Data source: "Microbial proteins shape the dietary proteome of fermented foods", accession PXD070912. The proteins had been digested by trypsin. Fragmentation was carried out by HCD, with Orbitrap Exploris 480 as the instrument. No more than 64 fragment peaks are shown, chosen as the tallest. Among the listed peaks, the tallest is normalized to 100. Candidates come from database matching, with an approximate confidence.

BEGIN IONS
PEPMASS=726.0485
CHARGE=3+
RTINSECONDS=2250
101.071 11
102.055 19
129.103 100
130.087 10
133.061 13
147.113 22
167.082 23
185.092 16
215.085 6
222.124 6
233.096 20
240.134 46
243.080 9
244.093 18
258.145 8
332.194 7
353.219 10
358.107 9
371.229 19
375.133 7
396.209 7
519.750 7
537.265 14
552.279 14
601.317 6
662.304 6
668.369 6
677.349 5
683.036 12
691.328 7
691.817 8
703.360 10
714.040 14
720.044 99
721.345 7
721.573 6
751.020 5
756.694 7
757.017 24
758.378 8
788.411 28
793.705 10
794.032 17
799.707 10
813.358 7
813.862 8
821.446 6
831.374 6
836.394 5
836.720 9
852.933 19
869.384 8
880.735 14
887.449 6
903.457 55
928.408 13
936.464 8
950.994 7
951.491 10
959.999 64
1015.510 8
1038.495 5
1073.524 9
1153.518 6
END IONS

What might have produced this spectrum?
EKLTEGLGFKHDQESTTKK, 0.99

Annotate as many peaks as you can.
147.113 is y1, 936.464 is y8, 1073.524 is y9, 537.265 is y9^2+, 703.360 is y12^2+, 788.411 is y14^2+, 852.933 is y15^2+, 903.457 is y16^2+, 959.999 is y17^2+, 683.036 is y18^3+, 258.145 is b2, 371.229 is b3, 601.317 is b5, 1015.510 is b18^2+, 129.103 is y1-H2O, 130.087 is y1-NH3, 950.994 is y17-H2O^2+, 951.491 is y17-NH3^2+, 240.134 is b2-H2O, 353.219 is b3-H2O, 102.055 is a1, 720.044 is precursor-H2O^3+, 244.093 is internal-DQ, 101.071 is imm. Q